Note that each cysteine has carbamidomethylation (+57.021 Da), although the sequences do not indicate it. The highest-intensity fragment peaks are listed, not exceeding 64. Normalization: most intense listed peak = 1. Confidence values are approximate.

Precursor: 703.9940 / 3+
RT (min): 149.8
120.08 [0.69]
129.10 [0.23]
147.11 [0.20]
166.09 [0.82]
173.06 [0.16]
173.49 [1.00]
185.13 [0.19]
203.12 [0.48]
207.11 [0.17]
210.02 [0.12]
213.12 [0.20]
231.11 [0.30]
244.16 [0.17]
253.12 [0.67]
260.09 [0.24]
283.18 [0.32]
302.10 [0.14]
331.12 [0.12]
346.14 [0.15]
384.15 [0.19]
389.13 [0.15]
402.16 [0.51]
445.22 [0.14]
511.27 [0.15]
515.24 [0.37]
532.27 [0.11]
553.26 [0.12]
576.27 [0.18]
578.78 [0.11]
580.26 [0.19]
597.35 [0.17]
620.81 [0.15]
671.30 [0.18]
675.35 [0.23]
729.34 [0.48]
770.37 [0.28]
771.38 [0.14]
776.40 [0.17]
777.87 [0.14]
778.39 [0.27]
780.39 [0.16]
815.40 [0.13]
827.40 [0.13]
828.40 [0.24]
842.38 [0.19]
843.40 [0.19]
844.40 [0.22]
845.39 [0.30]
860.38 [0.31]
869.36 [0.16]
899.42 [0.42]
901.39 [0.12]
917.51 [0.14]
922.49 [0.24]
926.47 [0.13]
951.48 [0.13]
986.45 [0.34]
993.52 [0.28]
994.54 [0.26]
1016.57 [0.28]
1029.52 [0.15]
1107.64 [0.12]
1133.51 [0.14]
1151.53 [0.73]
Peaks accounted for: 166.09 y1, 1151.53 y10, 120.08 Imm-F, 253.12 y2, 402.16 b5, 729.34 b8, 515.24 b6, 283.18 int(PGK), 860.38 b9, 260.09 b3, 842.38 b9-H2O, 384.15 b5-H2O, 576.27 y10(2+), 671.30 int(PGKPMC), 869.36 y7, 511.27 int(PGKPM), 346.14 int(VDM), 1133.51 y10-H2O, 331.12 b4
Sequences that fit:
1. SGDAAIVDMVPGKPMCVESF: 0.99
PTMs: only the fixed ones
Calculated monoisotopic mass: 2108.9581 Da
Precursor error: +1.0 ppm
Explained intensity: 40%
Cleavages seen: 10 of 19
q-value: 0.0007
Species: Mus musculus
Precursor neutral mass: 2108.960 Da
Cleavage: one end was not made by the enzyme

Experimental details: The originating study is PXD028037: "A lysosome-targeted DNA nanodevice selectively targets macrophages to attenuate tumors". The sample was obtained from Mus musculus. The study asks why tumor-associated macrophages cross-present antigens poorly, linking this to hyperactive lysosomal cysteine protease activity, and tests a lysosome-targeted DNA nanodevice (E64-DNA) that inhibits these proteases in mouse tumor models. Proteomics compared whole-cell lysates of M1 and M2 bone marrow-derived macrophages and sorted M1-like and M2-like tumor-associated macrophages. Enzyme used for proteolysis: trypsin. Acquisition details: instrument Orbitrap Fusion Lumos, fragmentation HCD.